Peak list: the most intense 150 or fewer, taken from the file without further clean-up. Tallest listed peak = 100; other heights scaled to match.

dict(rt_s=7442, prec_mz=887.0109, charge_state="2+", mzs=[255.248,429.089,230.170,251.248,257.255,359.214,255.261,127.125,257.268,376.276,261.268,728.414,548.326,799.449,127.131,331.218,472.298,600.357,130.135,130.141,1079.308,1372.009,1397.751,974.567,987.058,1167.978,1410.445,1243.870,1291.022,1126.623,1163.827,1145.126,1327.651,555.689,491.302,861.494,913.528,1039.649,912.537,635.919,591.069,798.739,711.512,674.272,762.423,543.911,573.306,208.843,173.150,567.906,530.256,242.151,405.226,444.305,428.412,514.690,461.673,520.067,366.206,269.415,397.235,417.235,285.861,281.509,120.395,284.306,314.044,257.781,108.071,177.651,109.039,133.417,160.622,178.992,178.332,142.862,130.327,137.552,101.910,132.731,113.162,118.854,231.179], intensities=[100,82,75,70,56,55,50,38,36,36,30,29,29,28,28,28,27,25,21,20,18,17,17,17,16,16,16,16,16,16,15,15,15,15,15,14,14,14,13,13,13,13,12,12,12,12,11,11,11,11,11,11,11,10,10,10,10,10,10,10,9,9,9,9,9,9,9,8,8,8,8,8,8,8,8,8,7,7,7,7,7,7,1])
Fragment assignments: tag reporter = 127.13, tag reporter = 127.13, tag reporter = 130.14, tag reporter = 130.14, whole tag = 230.17, a(1)+ = 331.22, b(1)+ = 359.21, y(1)+ = 376.28, a(2)+ = 444.31, b(2)+ = 472.30, y(2)+ = 491.30, y(3)+ = 548.33, b(3)+ = 600.36, b(4)+ = 728.41, y(5)+ = 762.42, b(5)+ = 799.45, y(6)+ = 861.49, b(6)+ = 912.54, y(7)+ = 974.57, b(8)+ = 1126.62, b(11)+ = 1397.75
Rank 1: (tmt)-EIQQALVDVGDK(tmt)
Confidence: 99%
Alternative assignments: -
Modified residues: a TMT 6/10/11-plex tag on the N-terminus and a TMT 6/10/11-plex tag on K12
Calculated monoisotopic mass: 1772.0086 Da
Share of listed intensity explained: 35%
Backbone bonds with an ion: 11 of 11
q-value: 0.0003
Neutral mass: 1772.007 Da

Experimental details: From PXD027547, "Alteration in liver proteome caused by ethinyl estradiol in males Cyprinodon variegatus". Sample organism: Cyprinodon variegatus. The study asks how the synthetic estrogen ethinyl estradiol changes the liver proteome of adult male sheepshead minnow. Fish were exposed to 100 ng/L ethinyl estradiol or a DMSO solvent control for 7 days. Five pools per treatment, each of three fish, were labelled in one TMT10-plex set and split into 8 fractions. The sample: run type: fraction series; material: liver; sex: male; TMT mix: 5 ethinyl estradiol 100 ng/L pools and 5 solvent control (DMSO) pools; time: 7 days exposure. Proteolytic enzyme: trypsin. Recorded on LTQ Orbitrap Elite.